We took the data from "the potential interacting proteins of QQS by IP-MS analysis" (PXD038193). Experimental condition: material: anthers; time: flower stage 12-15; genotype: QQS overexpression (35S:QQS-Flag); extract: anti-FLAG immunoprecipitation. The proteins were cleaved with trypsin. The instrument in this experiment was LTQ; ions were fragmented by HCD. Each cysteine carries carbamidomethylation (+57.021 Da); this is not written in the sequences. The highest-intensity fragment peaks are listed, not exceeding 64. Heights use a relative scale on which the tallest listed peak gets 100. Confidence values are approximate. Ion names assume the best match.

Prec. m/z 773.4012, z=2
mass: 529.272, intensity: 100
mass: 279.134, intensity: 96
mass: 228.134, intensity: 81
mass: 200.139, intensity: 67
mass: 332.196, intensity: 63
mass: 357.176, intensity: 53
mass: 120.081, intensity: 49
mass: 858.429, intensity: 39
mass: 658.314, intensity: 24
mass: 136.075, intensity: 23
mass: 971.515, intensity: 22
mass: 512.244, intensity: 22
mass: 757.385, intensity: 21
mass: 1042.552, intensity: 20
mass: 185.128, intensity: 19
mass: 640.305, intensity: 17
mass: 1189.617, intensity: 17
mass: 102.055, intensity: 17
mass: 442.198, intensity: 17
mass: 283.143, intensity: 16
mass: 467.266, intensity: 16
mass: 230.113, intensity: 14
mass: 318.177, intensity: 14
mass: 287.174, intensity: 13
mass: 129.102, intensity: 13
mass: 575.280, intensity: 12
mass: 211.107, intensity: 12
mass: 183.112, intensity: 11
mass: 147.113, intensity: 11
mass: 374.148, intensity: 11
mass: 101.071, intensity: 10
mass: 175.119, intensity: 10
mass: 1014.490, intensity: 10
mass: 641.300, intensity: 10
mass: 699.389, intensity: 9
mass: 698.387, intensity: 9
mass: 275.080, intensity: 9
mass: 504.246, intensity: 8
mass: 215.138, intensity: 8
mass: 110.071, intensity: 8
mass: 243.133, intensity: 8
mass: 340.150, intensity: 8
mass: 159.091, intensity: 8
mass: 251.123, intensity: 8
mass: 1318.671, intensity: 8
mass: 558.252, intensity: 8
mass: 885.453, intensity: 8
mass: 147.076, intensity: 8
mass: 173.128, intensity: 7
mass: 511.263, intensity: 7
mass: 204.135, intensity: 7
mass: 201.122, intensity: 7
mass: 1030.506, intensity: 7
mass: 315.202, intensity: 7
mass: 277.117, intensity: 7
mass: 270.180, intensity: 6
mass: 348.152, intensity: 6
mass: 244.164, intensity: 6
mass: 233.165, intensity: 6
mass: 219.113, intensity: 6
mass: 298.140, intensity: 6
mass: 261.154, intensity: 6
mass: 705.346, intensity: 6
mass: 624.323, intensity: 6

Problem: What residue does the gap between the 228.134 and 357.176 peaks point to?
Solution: The separation is 129.042, consistent with glutamate (E) at residue mass 129.043.

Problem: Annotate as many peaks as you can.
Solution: 147.113 is y1, 204.135 is y2, 318.177 is y3, 529.272 is y5, 658.314 is y6, 757.385 is y7, 858.429 is y8, 971.515 is y9, 1042.552 is y10, 1189.617 is y11, 1318.671 is y12, 228.134 is b2, 357.176 is b3, 504.246 is b4, 575.280 is b5, 129.102 is y1-H2O, 512.244 is y5-NH3, 640.305 is y6-H2O, 211.107 is b2-NH3, 340.150 is b3-NH3, 558.252 is b5-NH3, 200.139 is a2, 173.128 is int. TV-CO, 183.112 is int. TV-H2O, 185.128 is int. AL, 201.122 is int. TV, 215.138 is int. LT, 219.113 is int. FA, 243.133 is int. LE, 277.117 is int. EF, 332.196 is int. FAL, 348.152 is int. EFA, 102.055 is imm E, 120.081 is imm F

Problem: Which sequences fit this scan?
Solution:
- NLEFALTVEPNNGK [0.99]

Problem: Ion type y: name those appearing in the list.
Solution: y1, y2, y3, y5, y6, y7, y8, y9, y10, y11 and y12.

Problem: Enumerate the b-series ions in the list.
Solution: b2, b3, b4 and b5.

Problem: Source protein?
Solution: Hydroxyacylglutathione hydrolase cytoplasmic (GLX2-2, O24496), residues 180 to 193 (other genes whose proteins hold it: 2).

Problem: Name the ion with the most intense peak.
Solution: Ion y5 is the peak at m/z 529.272: the last 5 residues (PNNGK), charge 1+.